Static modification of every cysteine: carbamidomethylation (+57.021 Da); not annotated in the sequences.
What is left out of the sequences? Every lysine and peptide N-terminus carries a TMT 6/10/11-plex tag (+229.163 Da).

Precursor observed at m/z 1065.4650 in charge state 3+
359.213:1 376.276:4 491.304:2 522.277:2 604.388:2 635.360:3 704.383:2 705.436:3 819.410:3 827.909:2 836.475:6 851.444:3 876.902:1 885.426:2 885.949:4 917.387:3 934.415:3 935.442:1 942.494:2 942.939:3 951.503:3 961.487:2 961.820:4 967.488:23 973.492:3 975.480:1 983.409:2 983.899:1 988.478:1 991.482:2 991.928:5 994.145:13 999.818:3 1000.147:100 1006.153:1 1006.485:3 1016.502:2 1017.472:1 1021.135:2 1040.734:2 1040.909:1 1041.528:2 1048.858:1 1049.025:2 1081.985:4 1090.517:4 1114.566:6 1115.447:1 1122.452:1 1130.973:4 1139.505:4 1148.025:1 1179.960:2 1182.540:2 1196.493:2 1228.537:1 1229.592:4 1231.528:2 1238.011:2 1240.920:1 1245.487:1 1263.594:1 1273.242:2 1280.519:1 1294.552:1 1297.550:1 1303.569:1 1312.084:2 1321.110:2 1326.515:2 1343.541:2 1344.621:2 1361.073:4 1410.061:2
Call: EYLS[Phospho]DS[Phospho]ELS[Phospho]KDDYDMTIDK [near certain, 99%]
Formula: C120[13C]12H210N24[15N]3O55P3S; Monoisotopic mass: 3193.3713 Da; Bonds covered: 16 of 18; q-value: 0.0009; Protein match: Allantoicase domain-containing protein (PF3D7_0729100, C0H4Q1); Residues: 505-523; Taxon: Plasmodium falciparum; Precursor neutral mass: 3193.373 Da; Stretches of unproven order: S4-D5, S6-E7
What each peak is: 359.213 = b1 | 376.276 = y1 | 491.304 = y2 | 522.277 = b2 | 604.388 = y3 | 635.360 = b3 | 704.383 = b4-H3PO4 | 705.436 = y4 | 819.410 = b5-H3PO4 | 836.475 = y5 | 851.444 = y10++ | 876.902 = b10-H3PO4++ | 885.949 = y11-H3PO4++ | 917.387 = b5 | 934.415 = b11-H3PO4++ | 942.494 = y12-H3PO4++ | 951.503 = y6 | 983.409 = b11++ | 991.482 = y12++ | 991.928 = b12-H3PO4++ | 1040.909 = b12++ | 1090.517 = y14-H3PO4++ | 1114.566 = y7 | 1115.447 = b7-H3PO4 | 1122.452 = b13++ | 1130.973 = b14-H3PO4++ | 1139.505 = y14++ | 1148.025 = y15-H3PO4++ | 1179.960 = b14++ | 1196.493 = b15-H3PO4++ | 1228.537 = b8-H3PO4 | 1229.592 = y8 | 1231.528 = y16-H3PO4++ | 1245.487 = b15++ | 1280.519 = y16++ | 1303.569 = b17-H3PO4++ | 1326.515 = b8 | 1343.541 = b17-H2O++ | 1344.621 = y9 | 1361.073 = b18-H3PO4++ | 1410.061 = b18++

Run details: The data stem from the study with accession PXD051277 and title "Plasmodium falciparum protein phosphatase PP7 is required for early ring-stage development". Sample from Plasmodium falciparum 3D7. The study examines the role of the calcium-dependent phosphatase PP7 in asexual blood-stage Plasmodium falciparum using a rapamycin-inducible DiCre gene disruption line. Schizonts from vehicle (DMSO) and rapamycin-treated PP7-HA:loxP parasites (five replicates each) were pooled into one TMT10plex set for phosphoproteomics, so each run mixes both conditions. Recorded for this sample: strain: 3D7 DiCre PP7-HA:loxP; material: schizonts (saponin-lysed parasite pellet); medium: RPMI 1640 with Albumax II in human erythrocytes; extract: SMOAC phosphopeptide enrichment, basic reversed-phase fractionation; tmt channels: vehicle (DMSO) vs rapamycin-induced PP7 disruption, 5 each; fraction: fraction 4. Enzyme: trypsin. MS instrument: Orbitrap Eclipse | fragmentation: CID.